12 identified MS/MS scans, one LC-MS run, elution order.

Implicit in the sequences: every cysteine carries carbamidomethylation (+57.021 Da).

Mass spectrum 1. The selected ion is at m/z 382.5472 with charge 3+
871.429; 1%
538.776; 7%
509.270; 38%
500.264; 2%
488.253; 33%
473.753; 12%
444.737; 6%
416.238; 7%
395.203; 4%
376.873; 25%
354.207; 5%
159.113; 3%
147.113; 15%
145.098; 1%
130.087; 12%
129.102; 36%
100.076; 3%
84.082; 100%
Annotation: 84.082: imm(K-NH3), 509.270: y10 2+, 129.102: y1-H2O, 376.873: p-NH3 3+, 147.113: y1, 473.753: y9 2+, 130.087: y1-NH3, 416.238: y8 2+, 500.264: b10 2+
Suggested sequence: KADVTRAEGAK
P(correct): 90%
Not ruled out: none found

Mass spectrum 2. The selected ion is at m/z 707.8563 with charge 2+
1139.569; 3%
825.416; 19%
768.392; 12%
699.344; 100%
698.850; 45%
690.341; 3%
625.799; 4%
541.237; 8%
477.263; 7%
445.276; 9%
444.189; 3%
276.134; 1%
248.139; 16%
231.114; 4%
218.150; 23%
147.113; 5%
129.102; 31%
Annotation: 699.344: p-NH3 2+, 698.850: p-H2O 2+, 129.102: y1-H2O, 218.150: y2, 825.416: y8, 248.139: a2, 768.392: y7, 445.276: y4, 541.237: b10-NH3 2+, 477.263: y9 2+, 147.113: y1, 625.799: b12-H2O 2+, 444.189: b4-H2O, 1139.569: y11, 276.134: b2
Suggested sequence: QFADKGHADQVAK
P(correct): 99%
Not ruled out: none found

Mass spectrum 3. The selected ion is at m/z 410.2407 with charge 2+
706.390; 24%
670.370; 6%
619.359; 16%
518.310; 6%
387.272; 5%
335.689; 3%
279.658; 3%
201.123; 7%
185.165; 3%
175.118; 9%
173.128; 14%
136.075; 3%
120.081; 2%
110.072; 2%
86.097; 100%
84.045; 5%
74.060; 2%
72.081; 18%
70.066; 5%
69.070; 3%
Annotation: 86.097: imm(L/I), 706.390: y6, 72.081: imm(V), 619.359: y5, 173.128: a2, 175.118: y1, 201.123: b2, 518.310: y4, 387.272: y3, 74.060: imm(T)
Suggested sequence: ISTMVLR
P(correct): 99%
Not ruled out: none found

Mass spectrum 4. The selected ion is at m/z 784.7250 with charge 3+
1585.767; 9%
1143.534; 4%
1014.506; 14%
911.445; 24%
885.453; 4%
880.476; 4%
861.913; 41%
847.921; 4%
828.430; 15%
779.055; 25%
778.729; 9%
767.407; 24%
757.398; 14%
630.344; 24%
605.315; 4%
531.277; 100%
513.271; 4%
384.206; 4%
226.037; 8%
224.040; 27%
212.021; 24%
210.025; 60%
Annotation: 531.277: y5, 861.913: b16 2+, 779.055: p-NH3 3+, 911.445: b17 2+, 630.344: y6, 767.407: y7, 828.430: b7, 757.398: b6, 1014.506: b9, 1585.767: b15, 778.729: p-H2O 3+, 1143.534: b10, 605.315: y12 2+, 513.271: b4, 885.453: b8, 880.476: y8, 384.206: y7 2+
Suggested sequence: IRNEMLAGEEGGNTLHVPTGEK
P(correct): 90%
Not ruled out: none found

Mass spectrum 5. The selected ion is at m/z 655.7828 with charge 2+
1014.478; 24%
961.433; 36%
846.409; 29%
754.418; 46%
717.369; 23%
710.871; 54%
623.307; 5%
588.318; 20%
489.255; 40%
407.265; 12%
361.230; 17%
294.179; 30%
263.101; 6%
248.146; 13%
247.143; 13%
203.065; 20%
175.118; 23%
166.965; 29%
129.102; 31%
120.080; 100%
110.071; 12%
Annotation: 120.080: imm(F), 489.255: y3, 961.433: y7, 846.409: y6, 717.369: y5, 175.118: y1, 588.318: y4, 203.065: b2, 263.101: int DF
Suggested sequence: SDFDEEVWQR
P(correct): 99%
Not ruled out: none found

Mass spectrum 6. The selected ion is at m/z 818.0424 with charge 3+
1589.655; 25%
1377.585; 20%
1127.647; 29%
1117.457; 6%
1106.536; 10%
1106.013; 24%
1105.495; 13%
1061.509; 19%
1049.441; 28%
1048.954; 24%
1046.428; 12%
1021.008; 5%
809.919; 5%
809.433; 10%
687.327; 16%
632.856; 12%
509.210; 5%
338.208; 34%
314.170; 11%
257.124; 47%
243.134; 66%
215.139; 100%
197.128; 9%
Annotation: 215.139: a2, 243.134: b2, 257.124: y2, 338.208: b3-H2O, 1589.655: y14, 1048.954: y19 2+, 1377.585: y12, 687.327: y6, 1105.495: y20 2+, 1046.428: y9, 314.170: int LAE, 1117.457: y10
Suggested sequence: ELLAELGHPDPYADDETDTITH
P(correct): 90%
Not ruled out: none found

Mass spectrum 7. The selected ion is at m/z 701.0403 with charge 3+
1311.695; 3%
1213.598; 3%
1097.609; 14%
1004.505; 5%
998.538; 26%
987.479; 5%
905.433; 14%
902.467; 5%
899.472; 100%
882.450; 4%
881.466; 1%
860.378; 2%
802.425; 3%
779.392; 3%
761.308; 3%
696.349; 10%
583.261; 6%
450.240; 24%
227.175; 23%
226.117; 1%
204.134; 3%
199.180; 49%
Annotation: 899.472: y8, 199.180: a2, 998.538: y9, 450.240: y8 2+, 227.175: b2, 905.433: b9, 1097.609: y10, 696.349: int PSNHFL, 583.261: int PSNHF, 987.479: b10-NH3, 1004.505: b10, 882.450: y8-NH3, 1311.695: y12, 204.134: y2, 802.425: y7, 881.466: y8-H2O
Suggested sequence: LLAGNTGYDVVVPSNHFLGK
P(correct): 90%
Not ruled out: none found

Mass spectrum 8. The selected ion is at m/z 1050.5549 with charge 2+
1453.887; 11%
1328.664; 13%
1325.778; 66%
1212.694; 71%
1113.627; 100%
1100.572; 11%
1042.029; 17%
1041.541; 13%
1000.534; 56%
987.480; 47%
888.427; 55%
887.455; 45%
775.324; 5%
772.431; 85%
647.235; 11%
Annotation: 1113.627: y10, 772.431: y7, 1212.694: y11, 1325.778: y12, 1000.534: y9, 888.427: b8, 987.480: b9, 887.455: y8, 1042.029: p-NH3 2+, 1041.541: p-H2O 2+, 1328.664: b12, 1453.887: y13, 647.235: b6, 1100.572: b10, 775.324: b7
Suggested sequence: MAEEGEKLVLLDGQEVALR
P(correct): 90%
Not ruled out: none found

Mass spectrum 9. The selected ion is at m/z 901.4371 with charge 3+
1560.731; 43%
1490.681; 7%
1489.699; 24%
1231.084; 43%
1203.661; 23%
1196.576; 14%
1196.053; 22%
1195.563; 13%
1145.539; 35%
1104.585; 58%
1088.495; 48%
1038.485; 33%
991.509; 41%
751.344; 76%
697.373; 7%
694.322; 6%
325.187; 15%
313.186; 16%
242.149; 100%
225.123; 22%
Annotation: 242.149: b2, 1088.495: y19 2+, 1231.084: y22 2+, 1560.731: y13, 1489.699: y12, 225.123: b2-NH3, 313.186: b3, 1196.576: b12-NH3, 1195.563: y21 2+, 697.373: y5
Suggested sequence: IQATLTDDQGVASYDADQLKQYMK
P(correct): 90%
Not ruled out: none found

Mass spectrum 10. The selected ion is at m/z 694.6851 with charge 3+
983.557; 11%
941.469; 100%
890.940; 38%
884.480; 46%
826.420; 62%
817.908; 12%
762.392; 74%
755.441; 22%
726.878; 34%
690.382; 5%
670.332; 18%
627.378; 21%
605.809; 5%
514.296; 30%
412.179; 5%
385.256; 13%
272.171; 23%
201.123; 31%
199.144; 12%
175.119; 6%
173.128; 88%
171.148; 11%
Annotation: 941.469: y16 2+, 173.128: a2, 762.392: y13 2+, 826.420: y14 2+, 890.940: y15 2+, 726.878: y12 2+, 201.123: b2, 670.332: y11 2+, 817.908: y14-NH3 2+, 175.119: y1, 605.809: y10 2+
Suggested sequence: SLTEQALETYLSSEQARR
P(correct): 90%
Not ruled out: none found
Likely also present: VVITNYPEGQVEQLELPR, charge 3, m/z 695.37; its peaks: 199.144: b2, 272.171: y2, 385.256: y3, 514.296: y4, 627.378: y5, 690.382: b6, 755.441: y6, 884.480: y7

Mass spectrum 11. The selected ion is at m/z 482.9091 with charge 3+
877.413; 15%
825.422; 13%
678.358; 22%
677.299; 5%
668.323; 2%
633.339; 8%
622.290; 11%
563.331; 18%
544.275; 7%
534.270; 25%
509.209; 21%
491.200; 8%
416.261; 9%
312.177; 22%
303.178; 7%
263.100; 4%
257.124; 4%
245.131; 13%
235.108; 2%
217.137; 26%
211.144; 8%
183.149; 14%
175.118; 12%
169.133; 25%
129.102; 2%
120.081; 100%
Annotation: 120.081: imm(F), 678.358: y5, 509.209: b5, 563.331: y4, 825.422: y6, 175.118: y1, 622.290: b6, 416.261: y3, 491.200: b5-H2O, 303.178: y2, 263.100: int FD, 235.108: int FD-CO
Suggested sequence: EHGNALFDFIQR
P(correct): 99%
Not ruled out: none found

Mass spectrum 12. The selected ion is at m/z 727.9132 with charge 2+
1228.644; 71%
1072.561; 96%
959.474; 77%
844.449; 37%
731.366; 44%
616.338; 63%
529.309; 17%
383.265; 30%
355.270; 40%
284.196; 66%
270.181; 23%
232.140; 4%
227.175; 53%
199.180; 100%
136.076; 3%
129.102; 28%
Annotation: 199.180: a2, 1072.561: y10, 959.474: y9, 1228.644: y12, 284.196: b3, 616.338: y6, 227.175: b2, 731.366: y7, 355.270: a4, 844.449: y8, 383.265: b4, 270.181: int IGV, 529.309: y5, 232.140: y2
Suggested sequence: LIGVLDLDSPTVGR
P(correct): 99%
Not ruled out: none found

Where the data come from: Sampled organism(s): Pseudomonas putida KT2440. Cells grown in M9 glucose + casamino acids to mid-log (OD580 ~1.0); whole-cell proteome trypsin digested; label-free LC-MS/MS on Agilent 1200 nanoLC with LTQ Orbitrap XL; MaxQuant/Perseus quantification. Conditions of this sample: strain: PaW85 (KT2440 isogenic); material: whole cells; genotype: wild type; medium: M9 glucose + casamino acids; time: mid-log phase. Cleaved with trypsin. Run on LTQ Orbitrap XL.